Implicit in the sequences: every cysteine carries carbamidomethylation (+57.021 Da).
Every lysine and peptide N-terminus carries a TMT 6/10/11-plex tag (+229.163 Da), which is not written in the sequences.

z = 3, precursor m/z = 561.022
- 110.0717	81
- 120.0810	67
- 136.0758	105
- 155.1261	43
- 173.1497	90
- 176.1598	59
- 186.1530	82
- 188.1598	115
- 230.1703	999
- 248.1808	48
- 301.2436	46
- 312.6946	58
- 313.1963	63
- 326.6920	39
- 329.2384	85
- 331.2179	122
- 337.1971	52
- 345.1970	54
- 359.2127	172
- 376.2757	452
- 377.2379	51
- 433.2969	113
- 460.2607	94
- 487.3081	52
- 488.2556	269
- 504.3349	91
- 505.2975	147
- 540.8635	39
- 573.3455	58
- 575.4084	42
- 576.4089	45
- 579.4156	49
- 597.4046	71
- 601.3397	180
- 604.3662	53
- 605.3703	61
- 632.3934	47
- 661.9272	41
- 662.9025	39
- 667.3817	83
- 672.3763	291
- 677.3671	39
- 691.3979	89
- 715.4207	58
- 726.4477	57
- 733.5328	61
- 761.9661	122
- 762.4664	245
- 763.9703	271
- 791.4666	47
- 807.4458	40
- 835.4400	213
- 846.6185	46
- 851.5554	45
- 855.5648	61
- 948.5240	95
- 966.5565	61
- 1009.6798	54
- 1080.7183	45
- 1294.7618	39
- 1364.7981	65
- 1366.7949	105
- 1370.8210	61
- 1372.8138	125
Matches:
1. EELAYLKK (prob. 99%)
Elemental formula: C70[13C]12H136N13[15N]3O20
Matched intensity: 51%
Bonds covered: 7 of 7
Order not fixed by the main ion series: none
Fragment annotation: 376.2757: y1 | 733.5328: y2 | 846.6185: y3 | 1009.6798: y4 | 1080.7183: y5 | 540.8635: y5++ | 597.4046: y6++ | 661.9272: y7++ | 359.2127: b1 | 488.2556: b2 | 601.3397: b3 | 672.3763: b4 | 835.4400: b5 | 948.5240: b6 | 331.2179: a1 | 460.2607: a2 | 573.3455: a3 | 807.4458: a5 | 136.0758: immonium Y | 230.1703: cleaved tag

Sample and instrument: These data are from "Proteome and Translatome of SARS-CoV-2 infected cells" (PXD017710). The sample material stems from Homo sapiens. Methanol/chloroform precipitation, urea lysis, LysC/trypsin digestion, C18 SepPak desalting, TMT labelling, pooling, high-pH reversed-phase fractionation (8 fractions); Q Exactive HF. Sample details: run type: fraction series; material: cells; fraction: 5. The protein sample was treated with trypsin for digestion. The fragmentation method was HCD, and the measurements were made on Q Exactive HF.